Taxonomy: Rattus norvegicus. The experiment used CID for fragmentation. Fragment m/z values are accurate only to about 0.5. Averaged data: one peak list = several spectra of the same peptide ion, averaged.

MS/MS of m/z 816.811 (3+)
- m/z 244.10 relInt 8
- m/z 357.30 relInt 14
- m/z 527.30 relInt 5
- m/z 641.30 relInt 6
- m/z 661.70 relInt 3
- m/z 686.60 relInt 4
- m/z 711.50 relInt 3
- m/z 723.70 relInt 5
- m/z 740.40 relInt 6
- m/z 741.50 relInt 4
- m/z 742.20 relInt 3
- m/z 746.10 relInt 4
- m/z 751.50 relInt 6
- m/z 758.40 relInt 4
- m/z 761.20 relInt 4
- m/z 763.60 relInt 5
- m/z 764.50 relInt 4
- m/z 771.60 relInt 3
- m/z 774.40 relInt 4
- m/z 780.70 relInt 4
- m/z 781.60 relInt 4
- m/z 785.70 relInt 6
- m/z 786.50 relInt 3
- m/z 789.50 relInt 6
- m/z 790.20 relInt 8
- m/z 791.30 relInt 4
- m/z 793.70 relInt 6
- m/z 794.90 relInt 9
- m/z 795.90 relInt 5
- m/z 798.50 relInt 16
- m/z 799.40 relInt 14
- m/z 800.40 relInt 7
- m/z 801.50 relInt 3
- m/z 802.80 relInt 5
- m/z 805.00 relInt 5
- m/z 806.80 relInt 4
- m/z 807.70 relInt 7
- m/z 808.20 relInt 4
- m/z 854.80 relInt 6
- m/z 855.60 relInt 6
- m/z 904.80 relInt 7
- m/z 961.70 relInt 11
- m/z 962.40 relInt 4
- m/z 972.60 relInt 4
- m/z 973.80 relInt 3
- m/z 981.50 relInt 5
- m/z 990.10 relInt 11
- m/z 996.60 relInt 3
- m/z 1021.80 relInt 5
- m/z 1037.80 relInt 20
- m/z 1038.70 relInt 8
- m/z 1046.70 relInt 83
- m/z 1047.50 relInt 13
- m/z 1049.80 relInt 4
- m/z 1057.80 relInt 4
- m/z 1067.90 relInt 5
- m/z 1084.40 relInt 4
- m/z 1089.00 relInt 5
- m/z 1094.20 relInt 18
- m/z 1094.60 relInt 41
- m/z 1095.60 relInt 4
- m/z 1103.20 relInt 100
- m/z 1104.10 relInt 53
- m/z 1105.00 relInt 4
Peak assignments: y2 +PK 244.10, y3 +I 357.30, y5 +GI 527.30, y6 +N 641.30, y7 +V 740.40, b15(2+) 798.50, b18(2+) +LVN 961.70, b19(2+) +G 990.10, b20(2+) +I 1046.70, b21(2+) +I 1103.20, b20-H2O(2+) 1037.80, b21-H2O(2+) 1094.20, y7 13C 741.50
Candidate peptides: {"RPAQMASLLLAGIC(cam)ILVNGIIPK": "90%"}
PTMs: carbamidomethylation on C14
Elemental formula: C110H194N30O28S2
Calculated mass: 2447.4120 Da
Matched intensity: 47%
Bonds covered: 7 of 22
Source protein: Solute carrier family 22 member 6 (Slc22a6, O35956)